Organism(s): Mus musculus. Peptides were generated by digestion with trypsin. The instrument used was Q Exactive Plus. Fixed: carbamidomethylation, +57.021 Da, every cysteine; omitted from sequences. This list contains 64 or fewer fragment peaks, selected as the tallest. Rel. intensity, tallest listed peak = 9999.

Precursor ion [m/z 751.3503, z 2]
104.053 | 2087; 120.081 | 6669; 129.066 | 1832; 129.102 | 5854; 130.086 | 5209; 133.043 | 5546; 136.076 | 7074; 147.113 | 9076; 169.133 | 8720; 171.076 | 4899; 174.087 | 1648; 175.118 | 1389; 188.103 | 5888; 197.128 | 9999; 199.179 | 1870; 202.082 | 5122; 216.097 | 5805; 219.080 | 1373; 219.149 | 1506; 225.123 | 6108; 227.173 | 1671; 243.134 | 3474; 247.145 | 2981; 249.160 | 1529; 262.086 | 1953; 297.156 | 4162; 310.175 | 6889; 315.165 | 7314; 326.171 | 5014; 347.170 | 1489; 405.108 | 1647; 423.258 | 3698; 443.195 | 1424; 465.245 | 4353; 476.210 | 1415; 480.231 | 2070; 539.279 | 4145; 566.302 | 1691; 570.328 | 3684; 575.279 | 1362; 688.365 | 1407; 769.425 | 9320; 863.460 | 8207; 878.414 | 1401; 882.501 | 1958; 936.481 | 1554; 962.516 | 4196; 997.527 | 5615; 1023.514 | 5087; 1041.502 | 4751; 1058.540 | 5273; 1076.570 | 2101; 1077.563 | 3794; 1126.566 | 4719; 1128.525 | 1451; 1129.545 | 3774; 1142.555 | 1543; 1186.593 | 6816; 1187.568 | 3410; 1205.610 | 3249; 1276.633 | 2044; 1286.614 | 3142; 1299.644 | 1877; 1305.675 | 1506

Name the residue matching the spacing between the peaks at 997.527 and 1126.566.
The difference is 129.039, which corresponds to glutamate (E), residue mass 129.043.

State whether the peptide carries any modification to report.
No, there is none to report.

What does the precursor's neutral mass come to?
It comes to 1500.686 Da, via (m/z − 1.00728) × 2.

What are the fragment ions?
147.113 -> y1 +K | 310.175 -> y2 +Y | 423.258 -> y3 +L | 570.328 -> y4 +F | 769.425 -> y6 +AQ | 882.501 -> y7 +I | 997.527 -> y8 +D | 1126.566 -> y9 +E | 1286.614 -> y10 +C | 216.097 -> b2 +NT | 129.102 -> y1-H2O | 130.086 -> y1-NH3 | 188.103 -> a2 | 347.170 -> int(AQF) | 405.108 -> int(CED) | 120.081 -> imm F | 133.043 -> imm C(cam) | 136.076 -> imm Y

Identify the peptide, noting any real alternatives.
{"NTCEDIAQFLYK": 0.99}

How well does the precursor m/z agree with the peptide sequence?
Error in ppm: -3.9 (calculated m/z 751.3532).

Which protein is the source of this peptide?
Cytohesin-1 (Cyth1, Q9QX11), residues 92 to 103; the same sequence is also encoded elsewhere (other genes: 1).

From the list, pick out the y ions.
y1, y2, y3, y4, y6, y7, y8, y9 and y10.

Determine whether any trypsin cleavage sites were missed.
No missed cleavages.